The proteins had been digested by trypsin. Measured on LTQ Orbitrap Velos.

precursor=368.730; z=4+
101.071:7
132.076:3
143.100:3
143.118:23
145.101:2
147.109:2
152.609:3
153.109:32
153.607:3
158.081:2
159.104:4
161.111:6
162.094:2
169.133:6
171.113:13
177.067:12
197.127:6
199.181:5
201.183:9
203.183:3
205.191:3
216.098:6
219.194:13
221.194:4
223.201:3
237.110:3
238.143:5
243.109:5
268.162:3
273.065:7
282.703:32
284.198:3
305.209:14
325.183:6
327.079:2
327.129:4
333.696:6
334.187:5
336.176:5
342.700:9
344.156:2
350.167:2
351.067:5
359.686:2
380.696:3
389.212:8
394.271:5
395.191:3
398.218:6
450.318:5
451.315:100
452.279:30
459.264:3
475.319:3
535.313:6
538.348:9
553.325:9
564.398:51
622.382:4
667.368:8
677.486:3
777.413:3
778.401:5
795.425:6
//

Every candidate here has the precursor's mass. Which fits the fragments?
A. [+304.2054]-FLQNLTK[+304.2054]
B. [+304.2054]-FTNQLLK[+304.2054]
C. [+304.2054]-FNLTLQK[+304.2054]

[+304.2054]-FTNQLLK[+304.2054], choice B. Count of matched b and y ions: 2 for A, 8 for B and 2 for C.

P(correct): 99%
Peak identities:
mz,ion
101.07,immonium Q
216.10,TN internal
243.11,NQ internal
282.70,y2 2+
305.21,cleaved tag
344.16,TNQ internal
451.32,y1
452.28,b1
535.31,b2-H2O
553.33,b2
564.40,y2
667.37,b3
677.49,y3
777.41,b4-H2O
778.40,b4-NH3
795.43,b4